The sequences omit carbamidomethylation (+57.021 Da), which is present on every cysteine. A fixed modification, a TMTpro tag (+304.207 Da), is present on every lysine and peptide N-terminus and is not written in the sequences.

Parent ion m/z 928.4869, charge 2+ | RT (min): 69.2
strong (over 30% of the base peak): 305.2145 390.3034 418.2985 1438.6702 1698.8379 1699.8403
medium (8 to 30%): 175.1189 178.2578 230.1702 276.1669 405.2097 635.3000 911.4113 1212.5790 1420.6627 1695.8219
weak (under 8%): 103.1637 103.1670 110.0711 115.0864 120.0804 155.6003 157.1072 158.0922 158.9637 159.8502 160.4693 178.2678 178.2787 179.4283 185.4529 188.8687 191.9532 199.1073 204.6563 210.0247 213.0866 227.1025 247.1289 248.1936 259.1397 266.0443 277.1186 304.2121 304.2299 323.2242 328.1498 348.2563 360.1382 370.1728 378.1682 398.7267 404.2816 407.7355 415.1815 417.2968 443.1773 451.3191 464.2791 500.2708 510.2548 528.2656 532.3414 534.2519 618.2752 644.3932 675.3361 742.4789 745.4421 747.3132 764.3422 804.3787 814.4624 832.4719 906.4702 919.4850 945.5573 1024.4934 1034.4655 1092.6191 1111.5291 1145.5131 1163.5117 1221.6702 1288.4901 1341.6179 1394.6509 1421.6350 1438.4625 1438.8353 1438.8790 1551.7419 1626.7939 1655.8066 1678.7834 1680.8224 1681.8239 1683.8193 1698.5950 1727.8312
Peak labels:
120.0804  immonium F
157.1072  y1-18
158.0922  y1-17
175.1189  y1
199.1073  internal PE-28
227.1025  internal PE
259.1397  y2-17
276.1669  y2
277.1186  internal FE
305.2145  whole tag
328.1498  internal PET
360.1382  internal ETE
378.1682  internal FET
390.3034  a1
405.2097  y3
415.1815  internal PETS
418.2985  b1
528.2656  internal PETSL
534.2519  y4
618.2752  y5-17
635.3000  y5
644.3932  b3
675.3361  internal PETSLF
745.4421  b4
747.3132  y6-17
764.3422  y6
814.4624  b5-18
832.4719  b5
911.4113  y7
919.4850  prec-18^2
945.5573  b6
1024.4934  y8
1092.6191  b7
1111.5291  y9
1212.5790  y10
1221.6702  b8
1341.6179  y11
1420.6627  y12-18
1421.6350  y12-17
1438.6702  y12
Ranked matches:
  LPETSLFETEETR (high)
PTMs: only the fixed ones
Molecular formula: C75[13C]7H131N17[15N]2O29
Calculated monoisotopic mass: 1854.9536 Da
Mass error: +3.1 ppm
Explained intensity: 64%
Backbone bonds with an ion: 12 of 12
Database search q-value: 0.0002
Species: Mus musculus
Order not shown by the fragments: none

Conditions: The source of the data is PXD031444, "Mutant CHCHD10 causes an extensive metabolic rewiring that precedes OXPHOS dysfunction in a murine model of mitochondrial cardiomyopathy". Sampled organism(s): Mus musculus. Recorded for this sample: material: heart. Digestion enzyme: trypsin. Fragmentation: HCD; instrument: Orbitrap Fusion Lumos.